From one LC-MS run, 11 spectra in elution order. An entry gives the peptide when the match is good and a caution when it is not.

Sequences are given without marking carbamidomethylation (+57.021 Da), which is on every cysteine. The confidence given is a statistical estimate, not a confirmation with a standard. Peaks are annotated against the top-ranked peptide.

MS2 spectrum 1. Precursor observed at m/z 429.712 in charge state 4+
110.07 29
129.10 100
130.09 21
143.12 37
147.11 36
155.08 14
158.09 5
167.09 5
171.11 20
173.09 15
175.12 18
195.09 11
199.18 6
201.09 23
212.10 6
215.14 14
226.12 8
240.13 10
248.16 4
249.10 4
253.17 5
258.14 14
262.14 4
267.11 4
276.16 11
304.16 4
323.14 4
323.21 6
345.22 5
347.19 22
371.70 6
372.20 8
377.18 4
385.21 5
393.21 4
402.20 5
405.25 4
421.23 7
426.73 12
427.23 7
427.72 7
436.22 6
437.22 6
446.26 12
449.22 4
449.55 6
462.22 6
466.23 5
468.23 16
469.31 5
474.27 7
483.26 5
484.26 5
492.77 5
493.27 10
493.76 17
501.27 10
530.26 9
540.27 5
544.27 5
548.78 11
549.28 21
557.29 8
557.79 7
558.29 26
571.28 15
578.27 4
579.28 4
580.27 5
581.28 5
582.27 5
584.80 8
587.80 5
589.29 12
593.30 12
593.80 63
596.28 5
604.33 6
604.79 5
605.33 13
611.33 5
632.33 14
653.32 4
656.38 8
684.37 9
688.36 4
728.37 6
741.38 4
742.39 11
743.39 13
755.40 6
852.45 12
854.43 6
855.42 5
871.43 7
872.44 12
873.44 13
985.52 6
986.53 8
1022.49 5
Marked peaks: 147.11 = y1, 248.16 = y2, 604.79 = y10²⁺, 449.22 = y11³⁺, 468.23 = y12³⁺, 201.09 = b2, 129.10 = y1-H2O, 130.09 = y1-NH3, 402.20 = y7-NH3²⁺, 596.28 = y10-NH3²⁺, 173.09 = a2, 110.07 = imm. H, 449.55 = y11³⁺ 13C
Ranking:
1) EAIGHMKEGEEEKTK - likely

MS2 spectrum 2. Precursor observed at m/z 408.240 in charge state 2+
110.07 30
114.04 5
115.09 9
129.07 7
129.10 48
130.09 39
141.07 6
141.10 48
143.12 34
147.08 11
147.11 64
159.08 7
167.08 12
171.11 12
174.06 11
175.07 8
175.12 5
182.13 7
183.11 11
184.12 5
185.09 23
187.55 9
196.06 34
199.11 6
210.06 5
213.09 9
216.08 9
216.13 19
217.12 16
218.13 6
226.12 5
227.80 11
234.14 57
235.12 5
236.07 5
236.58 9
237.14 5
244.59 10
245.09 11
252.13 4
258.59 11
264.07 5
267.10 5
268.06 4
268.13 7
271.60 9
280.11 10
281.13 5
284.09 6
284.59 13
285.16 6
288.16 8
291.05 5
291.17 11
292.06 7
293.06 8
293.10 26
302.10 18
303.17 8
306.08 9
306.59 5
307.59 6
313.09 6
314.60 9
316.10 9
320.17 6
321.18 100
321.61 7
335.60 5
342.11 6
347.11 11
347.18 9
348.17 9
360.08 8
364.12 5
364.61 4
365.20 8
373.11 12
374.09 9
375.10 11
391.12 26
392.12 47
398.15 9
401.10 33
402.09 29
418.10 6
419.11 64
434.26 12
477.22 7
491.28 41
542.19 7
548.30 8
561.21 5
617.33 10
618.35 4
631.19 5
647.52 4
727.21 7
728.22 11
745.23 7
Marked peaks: nothing assigned
Ranking: not identified

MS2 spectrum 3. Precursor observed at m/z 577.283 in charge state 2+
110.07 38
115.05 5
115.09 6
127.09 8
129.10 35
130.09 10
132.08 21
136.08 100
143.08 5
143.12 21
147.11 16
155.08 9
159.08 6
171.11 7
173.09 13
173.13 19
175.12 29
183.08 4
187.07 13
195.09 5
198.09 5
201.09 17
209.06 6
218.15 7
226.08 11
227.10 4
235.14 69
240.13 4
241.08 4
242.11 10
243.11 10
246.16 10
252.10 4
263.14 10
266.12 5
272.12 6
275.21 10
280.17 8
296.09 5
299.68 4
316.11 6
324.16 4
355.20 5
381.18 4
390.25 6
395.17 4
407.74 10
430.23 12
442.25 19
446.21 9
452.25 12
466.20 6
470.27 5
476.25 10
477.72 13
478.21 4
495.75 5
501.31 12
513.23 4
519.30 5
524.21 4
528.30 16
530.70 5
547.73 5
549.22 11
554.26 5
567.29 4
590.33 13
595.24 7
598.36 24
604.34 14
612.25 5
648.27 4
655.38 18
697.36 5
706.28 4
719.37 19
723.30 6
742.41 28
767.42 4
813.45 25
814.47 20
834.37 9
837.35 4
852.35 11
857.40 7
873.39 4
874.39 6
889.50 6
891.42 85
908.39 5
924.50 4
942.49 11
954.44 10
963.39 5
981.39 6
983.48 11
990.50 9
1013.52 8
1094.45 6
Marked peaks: nothing assigned
Ranking: unassigned
Seems to contain ions of: NQEAGHEAAGEEAAEASGPPEKK [z=4] - 147.11 = y1, 243.11 = b2, 275.21 = y2, 501.31 = y4, 598.36 = y5, 655.38 = y6, 742.41 = y7, 813.45 = y8, 837.35 = b8, 908.39 = b9, 942.49 = y9, 1013.52 = y10, 1094.45 = b11

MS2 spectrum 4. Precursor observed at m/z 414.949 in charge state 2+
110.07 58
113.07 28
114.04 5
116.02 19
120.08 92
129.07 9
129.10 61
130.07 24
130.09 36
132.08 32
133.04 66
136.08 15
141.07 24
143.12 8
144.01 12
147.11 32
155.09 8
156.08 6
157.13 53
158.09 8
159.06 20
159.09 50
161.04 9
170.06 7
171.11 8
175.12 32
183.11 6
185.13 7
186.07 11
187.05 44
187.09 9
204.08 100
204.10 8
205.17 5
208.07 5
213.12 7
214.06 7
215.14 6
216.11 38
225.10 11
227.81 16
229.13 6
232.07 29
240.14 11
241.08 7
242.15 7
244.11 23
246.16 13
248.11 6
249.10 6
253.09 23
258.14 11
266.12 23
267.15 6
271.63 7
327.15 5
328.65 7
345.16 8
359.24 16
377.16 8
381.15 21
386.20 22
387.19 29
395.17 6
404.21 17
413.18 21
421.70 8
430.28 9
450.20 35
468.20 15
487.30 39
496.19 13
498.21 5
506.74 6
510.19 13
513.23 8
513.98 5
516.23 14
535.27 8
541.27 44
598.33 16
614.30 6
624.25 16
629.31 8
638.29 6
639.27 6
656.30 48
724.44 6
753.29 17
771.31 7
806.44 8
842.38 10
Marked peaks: nothing assigned
Ranking: none found
Seems to contain ions of: CALGWDHQEK [z=3] - 147.11 = y1, 232.07 = b2, 345.16 = b3, 404.21 = y3, 541.27 = y4, 656.30 = y5, 842.38 = y6

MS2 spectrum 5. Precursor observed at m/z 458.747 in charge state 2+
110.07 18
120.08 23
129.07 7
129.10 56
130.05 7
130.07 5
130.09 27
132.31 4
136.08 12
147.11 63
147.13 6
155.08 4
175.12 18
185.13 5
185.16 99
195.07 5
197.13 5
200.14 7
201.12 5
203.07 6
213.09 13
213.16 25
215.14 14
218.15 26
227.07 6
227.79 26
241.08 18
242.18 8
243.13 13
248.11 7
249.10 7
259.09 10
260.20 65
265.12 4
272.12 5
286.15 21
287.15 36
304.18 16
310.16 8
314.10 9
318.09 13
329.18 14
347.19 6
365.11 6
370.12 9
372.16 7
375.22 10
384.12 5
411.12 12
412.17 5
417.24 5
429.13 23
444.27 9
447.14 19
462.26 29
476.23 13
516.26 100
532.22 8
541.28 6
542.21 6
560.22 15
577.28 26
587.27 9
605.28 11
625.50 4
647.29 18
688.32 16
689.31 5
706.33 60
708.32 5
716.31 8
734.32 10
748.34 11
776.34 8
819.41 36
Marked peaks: nothing assigned
Ranking: unidentified

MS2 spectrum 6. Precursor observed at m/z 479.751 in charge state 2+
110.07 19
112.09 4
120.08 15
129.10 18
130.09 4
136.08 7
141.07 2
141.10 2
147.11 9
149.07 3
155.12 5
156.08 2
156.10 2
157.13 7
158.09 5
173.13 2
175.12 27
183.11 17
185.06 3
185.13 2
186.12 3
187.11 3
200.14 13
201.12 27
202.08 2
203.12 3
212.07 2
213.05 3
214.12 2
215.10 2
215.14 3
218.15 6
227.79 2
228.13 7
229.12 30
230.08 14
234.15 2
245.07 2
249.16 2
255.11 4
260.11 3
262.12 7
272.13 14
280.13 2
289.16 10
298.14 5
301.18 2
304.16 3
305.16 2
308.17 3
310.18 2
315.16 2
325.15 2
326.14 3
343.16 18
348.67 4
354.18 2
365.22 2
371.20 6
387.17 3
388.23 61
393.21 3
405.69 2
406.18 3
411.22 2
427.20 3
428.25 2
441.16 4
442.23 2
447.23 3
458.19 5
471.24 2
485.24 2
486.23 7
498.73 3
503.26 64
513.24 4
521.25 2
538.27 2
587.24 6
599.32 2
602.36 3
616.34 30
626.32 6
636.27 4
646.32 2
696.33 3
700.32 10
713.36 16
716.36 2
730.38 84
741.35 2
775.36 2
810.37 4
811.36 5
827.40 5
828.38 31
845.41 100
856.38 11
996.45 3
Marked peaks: 175.12 = y1, 289.16 = y2, 388.23 = y3, 503.26 = y4, 616.34 = y5, 730.38 = y6, 845.41 = y7, 229.12 = b2, 343.16 = b3, 158.09 = y1-NH3, 272.13 = y2-NH3, 371.20 = y3-NH3, 485.24 = y4-H2O, 486.23 = y4-NH3, 713.36 = y6-NH3, 827.40 = y7-H2O, 828.38 = y7-NH3, 325.15 = b3-H2O, 326.14 = b3-NH3, 201.12 = a2, 315.16 = a3, 471.24 = precursor-NH3²⁺, 186.12 = internal VN-CO, 187.11 = internal DV-CO, 200.14 = internal NL-CO, 202.08 = internal DN-CO, 214.12 = internal VN, 215.10 = internal DV, 228.13 = internal NL, 230.08 = internal DN, 442.23 = internal NLDV, 458.19 = internal DNLD, 112.09 = imm. R-NH3
Ranking:
1) IDNLDVNR - confident
PTMs: none
Formula: C39H67N13O15
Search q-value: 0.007
Protein: PC4 and SFRS1-interacting protein (Psip1, Q99JF8)
Order not fixed by the main ion series: none

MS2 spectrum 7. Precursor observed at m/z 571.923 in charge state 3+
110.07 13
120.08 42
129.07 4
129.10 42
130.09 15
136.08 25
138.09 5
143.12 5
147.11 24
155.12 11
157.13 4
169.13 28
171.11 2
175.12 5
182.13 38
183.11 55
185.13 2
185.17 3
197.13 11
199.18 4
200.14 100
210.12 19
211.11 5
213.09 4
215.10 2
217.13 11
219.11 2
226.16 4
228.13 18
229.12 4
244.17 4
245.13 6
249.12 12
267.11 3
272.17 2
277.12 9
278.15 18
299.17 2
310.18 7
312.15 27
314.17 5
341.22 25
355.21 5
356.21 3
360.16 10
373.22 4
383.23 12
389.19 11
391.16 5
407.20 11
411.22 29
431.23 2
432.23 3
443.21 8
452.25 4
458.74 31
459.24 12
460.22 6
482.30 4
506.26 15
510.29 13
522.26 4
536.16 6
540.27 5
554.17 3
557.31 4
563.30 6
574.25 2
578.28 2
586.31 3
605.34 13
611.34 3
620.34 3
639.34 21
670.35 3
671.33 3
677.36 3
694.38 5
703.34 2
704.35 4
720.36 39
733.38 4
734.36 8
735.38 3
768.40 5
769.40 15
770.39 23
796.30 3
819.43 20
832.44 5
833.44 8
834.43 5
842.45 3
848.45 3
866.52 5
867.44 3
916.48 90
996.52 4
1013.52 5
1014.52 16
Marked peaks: nothing assigned
Ranking: no confident match

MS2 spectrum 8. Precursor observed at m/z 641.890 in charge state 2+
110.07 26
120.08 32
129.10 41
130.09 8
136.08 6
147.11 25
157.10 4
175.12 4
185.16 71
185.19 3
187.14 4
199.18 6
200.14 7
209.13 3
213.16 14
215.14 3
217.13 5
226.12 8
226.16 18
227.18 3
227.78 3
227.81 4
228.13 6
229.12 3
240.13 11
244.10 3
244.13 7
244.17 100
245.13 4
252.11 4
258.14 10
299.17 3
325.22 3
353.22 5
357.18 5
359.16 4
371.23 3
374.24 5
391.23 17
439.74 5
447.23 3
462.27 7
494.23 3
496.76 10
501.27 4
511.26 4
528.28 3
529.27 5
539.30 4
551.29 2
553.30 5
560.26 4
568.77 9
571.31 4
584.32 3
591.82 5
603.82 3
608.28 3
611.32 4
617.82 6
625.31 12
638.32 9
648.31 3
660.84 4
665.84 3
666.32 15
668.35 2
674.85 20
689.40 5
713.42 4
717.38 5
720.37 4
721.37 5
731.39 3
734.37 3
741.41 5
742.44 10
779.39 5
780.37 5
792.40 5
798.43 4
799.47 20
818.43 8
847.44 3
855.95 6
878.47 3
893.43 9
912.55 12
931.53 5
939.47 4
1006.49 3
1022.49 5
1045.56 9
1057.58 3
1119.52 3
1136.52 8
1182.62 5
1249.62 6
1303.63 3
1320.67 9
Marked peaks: nothing assigned
Ranking: no peptide assigned
Seems to contain ions of: VIDKDGIHNLENIAFPK [z=3] - 147.11 = y1, 213.16 = b2, 244.17 = y2, 391.23 = y3, 462.27 = y4, 571.31 = b5, 689.40 = y6, 741.41 = b7, 818.43 = y7, 1045.56 = y9, 1182.62 = y10

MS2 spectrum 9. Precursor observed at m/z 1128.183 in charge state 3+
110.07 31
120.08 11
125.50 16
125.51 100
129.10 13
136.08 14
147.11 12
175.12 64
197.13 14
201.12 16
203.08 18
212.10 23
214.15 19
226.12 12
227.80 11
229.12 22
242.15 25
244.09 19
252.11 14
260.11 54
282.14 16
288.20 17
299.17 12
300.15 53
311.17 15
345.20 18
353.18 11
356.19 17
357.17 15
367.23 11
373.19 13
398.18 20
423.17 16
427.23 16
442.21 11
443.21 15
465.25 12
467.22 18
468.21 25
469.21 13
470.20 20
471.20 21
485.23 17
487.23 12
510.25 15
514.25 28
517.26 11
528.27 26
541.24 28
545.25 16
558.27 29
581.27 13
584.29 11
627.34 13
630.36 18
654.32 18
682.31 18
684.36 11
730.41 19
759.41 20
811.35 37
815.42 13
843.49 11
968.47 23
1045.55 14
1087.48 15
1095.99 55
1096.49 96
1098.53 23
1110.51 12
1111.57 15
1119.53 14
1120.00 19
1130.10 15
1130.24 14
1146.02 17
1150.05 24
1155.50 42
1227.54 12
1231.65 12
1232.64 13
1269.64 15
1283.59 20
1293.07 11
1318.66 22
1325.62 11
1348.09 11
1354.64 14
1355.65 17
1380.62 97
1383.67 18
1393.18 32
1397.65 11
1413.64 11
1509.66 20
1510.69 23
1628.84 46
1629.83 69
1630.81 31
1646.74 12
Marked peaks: 175.12 = y1, 581.27 = y5, 1155.50 = y10, 1380.62 = y12, 1509.66 = y13, 203.08 = b2, 260.11 = b3, 373.19 = b4, 487.23 = b5, 558.27 = b6, 1348.09 = y22-NH3²⁺, 470.20 = b5-NH3, 541.24 = b6-NH3, 345.20 = a4, 242.15 = internal AGL, 299.17 = internal LNA, 356.19 = internal AGLN, 398.18 = internal PWN, 427.23 = internal NAIQ, 545.25 = internal PWNF, 682.31 = internal PWNFH, 811.35 = internal PWNFHE, 110.07 = imm. H, 120.08 = imm. F, 136.08 = imm. Y
Ranking:
1) MAGLNAIQMYVPWNFHEPQPGQYEFSGDR - probable
PTMs: none
Formula: C153H216N40O44S2
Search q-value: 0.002
Order not fixed by the main ion series: M1-A2, I7-H16, P18-Q19, P20-E24, F25-D28

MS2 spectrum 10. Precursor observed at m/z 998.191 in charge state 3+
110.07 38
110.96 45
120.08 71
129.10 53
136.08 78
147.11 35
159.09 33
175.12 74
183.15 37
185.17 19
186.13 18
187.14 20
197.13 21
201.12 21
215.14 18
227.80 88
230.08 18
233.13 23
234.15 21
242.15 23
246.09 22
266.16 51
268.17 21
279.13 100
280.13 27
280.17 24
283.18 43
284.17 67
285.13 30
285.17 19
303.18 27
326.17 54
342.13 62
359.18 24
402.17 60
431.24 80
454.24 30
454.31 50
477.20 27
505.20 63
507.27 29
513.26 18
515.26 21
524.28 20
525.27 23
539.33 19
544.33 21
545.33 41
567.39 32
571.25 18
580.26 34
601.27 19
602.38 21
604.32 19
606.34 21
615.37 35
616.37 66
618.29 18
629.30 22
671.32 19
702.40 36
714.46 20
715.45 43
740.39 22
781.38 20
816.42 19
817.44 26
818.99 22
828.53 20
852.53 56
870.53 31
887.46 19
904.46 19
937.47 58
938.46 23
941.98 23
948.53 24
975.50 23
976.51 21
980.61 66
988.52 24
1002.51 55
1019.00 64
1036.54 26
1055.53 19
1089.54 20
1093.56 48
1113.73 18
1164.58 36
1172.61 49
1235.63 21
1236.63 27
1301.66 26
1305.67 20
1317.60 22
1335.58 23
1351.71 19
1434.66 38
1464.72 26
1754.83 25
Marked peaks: nothing assigned
Ranking: unknown

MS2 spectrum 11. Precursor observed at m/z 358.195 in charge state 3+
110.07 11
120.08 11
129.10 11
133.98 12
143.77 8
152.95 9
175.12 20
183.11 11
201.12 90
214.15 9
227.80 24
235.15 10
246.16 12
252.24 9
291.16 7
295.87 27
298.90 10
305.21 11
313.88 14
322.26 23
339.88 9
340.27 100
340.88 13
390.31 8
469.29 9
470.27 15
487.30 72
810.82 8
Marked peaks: nothing assigned
Ranking: none found

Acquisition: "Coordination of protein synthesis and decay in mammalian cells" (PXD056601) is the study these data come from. Organism of origin: Mus musculus. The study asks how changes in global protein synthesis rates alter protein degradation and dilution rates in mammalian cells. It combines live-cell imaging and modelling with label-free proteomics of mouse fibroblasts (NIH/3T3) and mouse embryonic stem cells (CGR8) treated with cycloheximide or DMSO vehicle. The protease used was trypsin. These are HCD spectra acquired on Orbitrap Exploris 480.